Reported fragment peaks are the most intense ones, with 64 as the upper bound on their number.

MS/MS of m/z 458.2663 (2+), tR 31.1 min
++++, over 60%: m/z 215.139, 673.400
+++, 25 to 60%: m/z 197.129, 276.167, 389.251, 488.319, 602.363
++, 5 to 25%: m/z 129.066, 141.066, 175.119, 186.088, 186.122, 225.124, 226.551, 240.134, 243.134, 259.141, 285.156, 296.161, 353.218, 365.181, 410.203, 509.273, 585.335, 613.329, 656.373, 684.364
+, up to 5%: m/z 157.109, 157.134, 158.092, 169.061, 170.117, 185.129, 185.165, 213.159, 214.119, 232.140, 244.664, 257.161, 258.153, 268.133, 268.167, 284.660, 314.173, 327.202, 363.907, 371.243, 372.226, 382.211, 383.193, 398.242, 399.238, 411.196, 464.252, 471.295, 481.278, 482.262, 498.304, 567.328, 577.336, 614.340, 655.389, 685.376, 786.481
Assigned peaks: 673.400 is y6 | 215.139 is a2 | 389.251 is y3 | 602.363 is y5 | 276.167 is y2 | 488.319 is y4 | 175.119 is y1 | 186.088 is int AN | 656.373 is y6-NH3 | 243.134 is b2 | 285.156 is int ANV | 225.124 is b2-H2O | 259.141 is y2-NH3 | 296.161 is b3-H2O | 585.335 is y5-NH3 | 410.203 is b4-H2O | 186.122 is int NV-CO | 509.273 is b5-H2O | 158.092 is y1-NH3 | 372.226 is y3-NH3 | 214.119 is int NV | 786.481 is y7 | 398.242 is int IANV | 157.134 is int IA-CO | 185.129 is int IA | 244.664 is y4^2+ | 314.173 is b3 | 185.165 is int VI-CO | 655.389 is y6-H2O | 471.295 is y4-NH3 | 371.243 is y3-H2O | 327.202 is int NVI | 213.159 is int VI | 157.109 is y1-H2O | 258.153 is y2-H2O
Call: EIANVITR (prob. 99%)
Mods: none
Chemical formula: C39H70N12O13
Theoretical neutral mass: 914.5185 Da
Explained intensity: 76%
Protein: Carbohydrate esterase family 16 protein (FOMPIDRAFT_58292, S8DSM8)
Location: 305-312
Order not fixed by the main ion series: none

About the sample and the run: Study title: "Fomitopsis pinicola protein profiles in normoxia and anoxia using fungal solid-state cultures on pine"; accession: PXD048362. Species sampled: Fomitopsis pinicola. Digestion was done with trypsin. Run on Orbitrap Exploris 480.